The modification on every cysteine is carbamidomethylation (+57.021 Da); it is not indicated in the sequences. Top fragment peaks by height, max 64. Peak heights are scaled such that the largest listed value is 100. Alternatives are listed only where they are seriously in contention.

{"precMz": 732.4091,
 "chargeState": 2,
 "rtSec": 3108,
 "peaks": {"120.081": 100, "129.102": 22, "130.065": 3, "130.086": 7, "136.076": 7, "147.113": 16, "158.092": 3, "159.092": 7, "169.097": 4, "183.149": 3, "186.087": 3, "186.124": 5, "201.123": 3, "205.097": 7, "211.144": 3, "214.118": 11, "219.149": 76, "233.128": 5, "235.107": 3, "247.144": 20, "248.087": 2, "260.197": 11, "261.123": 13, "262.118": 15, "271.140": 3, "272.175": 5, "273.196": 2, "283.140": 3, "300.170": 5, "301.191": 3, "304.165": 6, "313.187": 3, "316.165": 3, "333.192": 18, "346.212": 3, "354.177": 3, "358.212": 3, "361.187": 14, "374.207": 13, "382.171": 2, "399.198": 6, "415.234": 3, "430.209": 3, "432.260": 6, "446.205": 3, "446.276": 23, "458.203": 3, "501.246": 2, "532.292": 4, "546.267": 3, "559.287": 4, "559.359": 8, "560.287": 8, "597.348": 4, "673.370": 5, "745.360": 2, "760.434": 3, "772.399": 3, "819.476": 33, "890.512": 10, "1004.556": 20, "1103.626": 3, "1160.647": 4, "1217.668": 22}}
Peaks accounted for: [(147.113, "y(1)+"), (260.197, "y(2)+"), (446.276, "y(3)+"), (559.359, "y(4)+"), (819.476, "y(6)+"), (890.512, "y(7)+"), (1004.556, "y(8)+"), (1103.626, "y(9)+"), (1160.647, "y(10)+"), (1217.668, "y(11)+"), (247.144, "b(2)+"), (304.165, "b(3)+"), (361.187, "b(4)+"), (129.102, "y(1)-H2O+"), (130.086, "y(1)-NH3+"), (219.149, "a(2)+"), (333.192, "a(4)+"), (158.092, "int. NA-CO"), (169.097, "int. AP"), (186.087, "int. NA"), (186.124, "int. VN-CO"), (205.097, "int. FG"), (214.118, "int. VN"), (233.128, "int. PY-CO"), (261.123, "int. PY"), (262.118, "int. FGG"), (271.140, "int. GVN"), (272.175, "int. IW-CO"), (283.140, "int. NAP"), (300.170, "int. IW"), (374.207, "int. PYI"), (446.205, "int. NAPY"), (560.287, "int. PYIW"), (673.370, "int. PYIWL"), (120.081, "imm(F)"), (136.076, "imm(Y)"), (159.092, "imm(W)")]
Candidates, best first:
- VFGGVNAPYIWLK (confidence 99%)
Mods: none | Chemical formula: C73H106N16O16 | Calculated mass: 1462.7973 Da | Bond coverage: 10 of 12 | Protein match: LL-diaminopimelate aminotransferase (dapL, A3DK17) | Residues: 339-351 | Precursor neutral mass: 1462.804 Da | Specificity: one end was not made by the enzyme | Stretches of unproven order: V1-F2, P8-Y9

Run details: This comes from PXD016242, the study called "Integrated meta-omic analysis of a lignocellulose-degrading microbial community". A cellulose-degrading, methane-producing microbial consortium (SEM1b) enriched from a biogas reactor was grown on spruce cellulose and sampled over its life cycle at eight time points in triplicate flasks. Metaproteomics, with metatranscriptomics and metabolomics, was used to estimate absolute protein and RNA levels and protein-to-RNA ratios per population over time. Sample conditions: organism: SEM1b microbial consortium (Ruminiclostridium thermocellum, Coprothermobacter proteolyticus, Methanothermobacter thermautotrophicus and others); material: cells from culture; medium: spruce cellulose medium; time: 23 h. Protein digestion was performed with trypsin. Measured on Q Exactive (HCD).